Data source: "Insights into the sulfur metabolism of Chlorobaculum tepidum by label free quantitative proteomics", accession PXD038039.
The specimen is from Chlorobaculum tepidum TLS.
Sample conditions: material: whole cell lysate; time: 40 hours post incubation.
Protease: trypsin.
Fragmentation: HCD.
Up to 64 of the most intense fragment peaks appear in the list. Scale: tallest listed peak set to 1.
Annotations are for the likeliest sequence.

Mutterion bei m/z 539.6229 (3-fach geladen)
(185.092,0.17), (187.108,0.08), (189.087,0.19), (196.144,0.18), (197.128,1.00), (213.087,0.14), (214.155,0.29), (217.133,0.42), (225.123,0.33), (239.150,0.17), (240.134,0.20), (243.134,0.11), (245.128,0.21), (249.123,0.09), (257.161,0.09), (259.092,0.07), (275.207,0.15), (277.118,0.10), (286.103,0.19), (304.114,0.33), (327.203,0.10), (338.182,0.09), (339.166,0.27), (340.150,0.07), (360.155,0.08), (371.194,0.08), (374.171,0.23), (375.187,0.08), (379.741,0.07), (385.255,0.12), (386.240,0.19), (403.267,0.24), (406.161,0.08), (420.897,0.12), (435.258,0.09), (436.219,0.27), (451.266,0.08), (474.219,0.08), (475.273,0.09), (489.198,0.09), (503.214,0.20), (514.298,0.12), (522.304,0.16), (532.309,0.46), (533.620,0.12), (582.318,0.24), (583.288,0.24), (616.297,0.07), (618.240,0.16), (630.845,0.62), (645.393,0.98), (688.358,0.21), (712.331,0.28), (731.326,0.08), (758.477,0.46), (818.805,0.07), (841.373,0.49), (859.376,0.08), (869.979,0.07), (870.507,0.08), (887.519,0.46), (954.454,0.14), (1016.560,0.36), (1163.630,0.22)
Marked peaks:
275.207 y2 +KK
403.267 y3 +Q
532.309 y4 +E
645.393 y5 +L
758.477 y6 +I
379.741 y6^2
887.519 y7 +E
1016.560 y8 +E
1163.630 y9 +F
582.318 y9^2
630.845 y10^2 +P
420.897 y10^3
688.358 y11^2 +D
859.376 b7
385.255 y3-H2O
386.240 y3-NH3
514.298 y4-H2O
435.258 y7-H2O^2
225.123 b2-NH3
339.166 b3-H2O
340.150 b3-NH3
436.219 b4-H2O
583.288 b5-H2O
712.331 b6-H2O
841.373 b7-H2O
954.454 b8-H2O
214.155 a2
533.620 precursor-H2O^3
185.092 int(DP-CO)
213.087 int(DP)
217.133 int(PF-CO)
243.134 int(EI)
245.128 int(PF)
249.123 int(FE-CO)
257.161 int(QK)
259.092 int(EE)
277.118 int(FE)
360.155 int(DPF)
371.194 int(LEQ)
374.171 int(PFE)
406.161 int(FEE)
489.198 int(DPFE)
503.214 int(PFEE)
616.297 int(PFEEI)
Putative IDs:
- QIDPFEEILEQKK (very high)
Modifications: none; Elemental formula: C73H117N17O24; Matched intensity: 74%; Protein's organism: Chlorobaculum tepidum; Observed mass: 1615.847 Da; Order taken from the database: Q1-I2